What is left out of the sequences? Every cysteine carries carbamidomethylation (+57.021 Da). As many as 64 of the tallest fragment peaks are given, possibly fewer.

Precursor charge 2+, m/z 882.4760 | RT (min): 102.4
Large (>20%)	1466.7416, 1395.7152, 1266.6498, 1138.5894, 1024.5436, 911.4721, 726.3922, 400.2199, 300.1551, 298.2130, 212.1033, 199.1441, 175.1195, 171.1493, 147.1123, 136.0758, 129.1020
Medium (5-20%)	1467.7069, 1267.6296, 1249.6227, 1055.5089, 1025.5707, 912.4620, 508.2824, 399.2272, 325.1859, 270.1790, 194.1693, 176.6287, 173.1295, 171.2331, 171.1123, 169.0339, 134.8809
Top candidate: VVVAEQNLGQFAGYLR
Estimated probability: 99%
Calculated mass: 1762.9366 Da | Precursor error: +0.5 ppm | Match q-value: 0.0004 | Precursor neutral mass: 1762.937 Da
Fragment assignments: 136.0758 immonium Y | 171.1123 int(VA) | 171.1493 a2 | 175.1195 y1 | 199.1441 b2 | 270.1790 int(VVA) | 298.2130 b3 | 300.1551 int(VAE) | 508.2824 y4 | 726.3922 y6 | 911.4721 y8 | 1024.5436 y9 | 1138.5894 y10 | 1249.6227 y11-NH3 | 1266.6498 y11 | 1395.7152 y12 | 1466.7416 y13

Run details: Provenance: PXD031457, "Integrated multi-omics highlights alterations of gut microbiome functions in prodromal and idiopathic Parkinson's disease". Recorded for this sample: organism: human gut metagenome; material: feces. The protein sample was treated with trypsin for digestion. Tandem mass spectra were obtained on Q Exactive HF.